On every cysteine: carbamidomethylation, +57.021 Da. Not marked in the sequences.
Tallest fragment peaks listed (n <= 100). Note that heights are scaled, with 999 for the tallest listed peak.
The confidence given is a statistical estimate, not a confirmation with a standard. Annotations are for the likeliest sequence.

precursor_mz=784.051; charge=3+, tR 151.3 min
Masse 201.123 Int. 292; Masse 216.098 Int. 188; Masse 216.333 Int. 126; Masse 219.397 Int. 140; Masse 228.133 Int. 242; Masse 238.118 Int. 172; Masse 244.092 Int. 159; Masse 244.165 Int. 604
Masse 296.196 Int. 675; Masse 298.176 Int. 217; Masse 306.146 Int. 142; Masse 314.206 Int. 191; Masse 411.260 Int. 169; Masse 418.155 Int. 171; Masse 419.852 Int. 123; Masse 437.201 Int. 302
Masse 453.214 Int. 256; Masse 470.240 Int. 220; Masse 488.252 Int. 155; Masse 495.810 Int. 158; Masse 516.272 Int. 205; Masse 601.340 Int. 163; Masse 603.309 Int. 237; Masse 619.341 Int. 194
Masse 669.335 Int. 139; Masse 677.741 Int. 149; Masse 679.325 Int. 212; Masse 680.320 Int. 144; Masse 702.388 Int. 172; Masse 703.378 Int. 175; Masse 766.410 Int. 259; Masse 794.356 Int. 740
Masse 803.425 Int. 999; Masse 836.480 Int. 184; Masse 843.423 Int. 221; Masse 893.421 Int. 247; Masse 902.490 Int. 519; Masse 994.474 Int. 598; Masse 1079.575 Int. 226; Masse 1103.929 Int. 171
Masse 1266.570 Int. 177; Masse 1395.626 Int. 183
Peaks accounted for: 437.20 y3 +MMR, 679.33 y5 +EL, 794.36 y6 +D, 893.42 y7 +V, 994.47 y8 +T, 1266.57 y11 +GNT, 418.16 b4, 843.42 b8
Peptide candidates:
#1 SSNEVLNVIQGNTTVDELMMR | 0.90
Theoretical neutral mass: 2349.1304 Da
Matched intensity: 24%

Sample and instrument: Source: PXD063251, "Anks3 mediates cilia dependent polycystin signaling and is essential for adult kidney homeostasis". Sample: Mus musculus. Conditions of this sample: strain: Pkd1 flox/flox; Pax8rtTA; TetOCre; material: primary kidney cell culture; extract: anti-Anks3 immunoprecipitate, 75 kDa gel band. The digesting enzyme was trypsin. Analysis was carried out on Q Exactive Plus.